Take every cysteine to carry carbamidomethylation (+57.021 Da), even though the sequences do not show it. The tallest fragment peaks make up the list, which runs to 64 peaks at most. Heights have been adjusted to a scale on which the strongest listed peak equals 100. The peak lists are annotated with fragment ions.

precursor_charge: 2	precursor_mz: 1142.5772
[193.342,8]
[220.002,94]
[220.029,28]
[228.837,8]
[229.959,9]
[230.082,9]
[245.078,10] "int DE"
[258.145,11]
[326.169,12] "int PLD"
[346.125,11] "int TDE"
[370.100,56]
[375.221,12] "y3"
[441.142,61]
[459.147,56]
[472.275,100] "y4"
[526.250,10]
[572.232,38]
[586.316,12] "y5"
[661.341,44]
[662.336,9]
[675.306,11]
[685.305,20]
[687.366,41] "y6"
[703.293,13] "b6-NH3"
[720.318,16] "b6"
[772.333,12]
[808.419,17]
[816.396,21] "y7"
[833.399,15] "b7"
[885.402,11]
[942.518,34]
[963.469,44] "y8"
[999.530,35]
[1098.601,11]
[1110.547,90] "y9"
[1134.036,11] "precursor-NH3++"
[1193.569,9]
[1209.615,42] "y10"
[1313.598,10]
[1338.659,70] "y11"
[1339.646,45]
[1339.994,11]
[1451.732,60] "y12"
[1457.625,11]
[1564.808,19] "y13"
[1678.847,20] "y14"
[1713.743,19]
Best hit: ITDEFNLLEVFFETNPLDK 0.99
Modifications: none
Formula: C106H158N22O34
Mass error: +3.8 ppm
Explained intensity: 47%
Bond coverage: 12 of 18
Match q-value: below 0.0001
From protein: Intermembrane lipid transfer protein Vps13 (Vps13, A1Z713)
Species: Drosophila melanogaster
Precursor neutral mass: 2283.140 Da

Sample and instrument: The biological material was derived from Drosophila melanogaster. Experimental condition: material: flight muscle. enzyme=trypsin. Data were collected with HCD fragmentation on Q Exactive HF.